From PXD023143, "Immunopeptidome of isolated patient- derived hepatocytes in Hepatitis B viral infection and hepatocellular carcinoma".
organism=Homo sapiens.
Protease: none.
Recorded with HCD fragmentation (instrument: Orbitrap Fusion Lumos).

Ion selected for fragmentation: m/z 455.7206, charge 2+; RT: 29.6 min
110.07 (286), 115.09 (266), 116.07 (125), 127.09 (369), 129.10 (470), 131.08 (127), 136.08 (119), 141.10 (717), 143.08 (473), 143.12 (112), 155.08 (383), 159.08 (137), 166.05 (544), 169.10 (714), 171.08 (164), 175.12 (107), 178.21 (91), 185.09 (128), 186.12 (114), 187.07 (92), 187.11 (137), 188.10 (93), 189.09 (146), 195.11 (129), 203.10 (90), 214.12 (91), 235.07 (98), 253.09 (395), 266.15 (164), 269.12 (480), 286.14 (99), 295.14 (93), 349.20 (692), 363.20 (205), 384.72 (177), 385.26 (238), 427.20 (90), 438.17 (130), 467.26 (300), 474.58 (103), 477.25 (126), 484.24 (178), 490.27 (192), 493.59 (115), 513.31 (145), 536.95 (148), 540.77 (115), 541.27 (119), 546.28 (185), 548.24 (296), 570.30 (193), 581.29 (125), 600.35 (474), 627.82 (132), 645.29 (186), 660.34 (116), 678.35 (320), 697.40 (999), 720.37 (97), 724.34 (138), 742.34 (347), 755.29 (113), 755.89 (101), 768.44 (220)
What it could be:
- APPPPPTSM(ox) - 0.99
Precursor error: +0.0 ppm
Cleavages seen: 5 of 8
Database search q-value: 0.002
Protein's organism: Homo sapiens
Neutral mass: 909.427 Da
Stretches of unproven order: A1-P2, P5-T7
Fragment matches:
141.10  a_2
166.05  y_1
169.10  b_2
189.09  y_2-CH4SO
235.07  y_2-H2O
253.09  y_2
266.15  b_3
286.14  int. PTS
363.20  b_4
484.24  y_5-CH4SO
490.27  int. PPPPT
548.24  y_5
581.29  y_6-CH4SO
645.29  y_6
678.35  y_7-CH4SO
724.34  y_7-H2O
742.34  y_7